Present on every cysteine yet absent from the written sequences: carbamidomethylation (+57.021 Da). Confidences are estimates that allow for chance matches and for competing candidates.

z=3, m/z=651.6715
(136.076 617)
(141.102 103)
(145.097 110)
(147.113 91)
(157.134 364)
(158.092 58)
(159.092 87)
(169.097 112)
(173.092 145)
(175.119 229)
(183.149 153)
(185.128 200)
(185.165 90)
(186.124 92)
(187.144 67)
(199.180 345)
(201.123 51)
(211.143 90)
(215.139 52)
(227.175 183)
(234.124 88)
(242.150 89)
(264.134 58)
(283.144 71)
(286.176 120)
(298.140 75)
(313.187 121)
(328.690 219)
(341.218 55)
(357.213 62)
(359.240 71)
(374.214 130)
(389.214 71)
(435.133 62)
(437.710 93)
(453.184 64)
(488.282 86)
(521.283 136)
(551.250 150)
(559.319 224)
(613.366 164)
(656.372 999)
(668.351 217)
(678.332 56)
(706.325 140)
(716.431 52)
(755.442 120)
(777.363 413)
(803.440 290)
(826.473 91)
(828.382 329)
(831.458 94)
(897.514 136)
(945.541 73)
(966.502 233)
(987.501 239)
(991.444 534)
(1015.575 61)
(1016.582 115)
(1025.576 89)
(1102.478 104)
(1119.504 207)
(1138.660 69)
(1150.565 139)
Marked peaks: {"175.119": "y1", "359.240": "y3", "488.282": "y4", "559.319": "y5", "656.372": "y6", "328.690": "y6++", "803.440": "y7", "966.502": "y8", "453.184": "b4", "706.325": "b7", "777.363": "b8", "437.710": "b9++", "987.501": "b10", "1150.565": "b11", "158.092": "y1-NH3", "678.332": "a7", "141.102": "AP-CO internal", "157.134": "LA-CO internal", "169.097": "AP internal", "183.149": "PI-CO internal", "185.128": "LA internal", "211.143": "PI internal", "298.140": "PAE internal", "136.076": "imm Y"}
Potential peptides:
- NSNHPGVAPIYFPAELAR 99%
Molecular formula: C89H133N25O25
Monoisotopic mass: 1951.9904 Da
Matched intensity: 51%
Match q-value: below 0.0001
Protein: Heme oxygenase (LOC127354161, A1YVV0)
Location: 74-91
Probable second peptide in the scan: TAIAIDTIINQK (2+, m/z 650.88): y1 147.113, b2 173.092, b3 286.176, b4 357.213, y3 389.214, y6 716.431, y7 831.458, y9 1015.575

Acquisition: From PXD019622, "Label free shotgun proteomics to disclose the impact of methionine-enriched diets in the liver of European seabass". Derived from Dicentrarchus labrax. Recorded for this sample: material: liver; time: 85 days of feeding. The digesting enzyme was trypsin. Analysis was carried out on Q Exactive.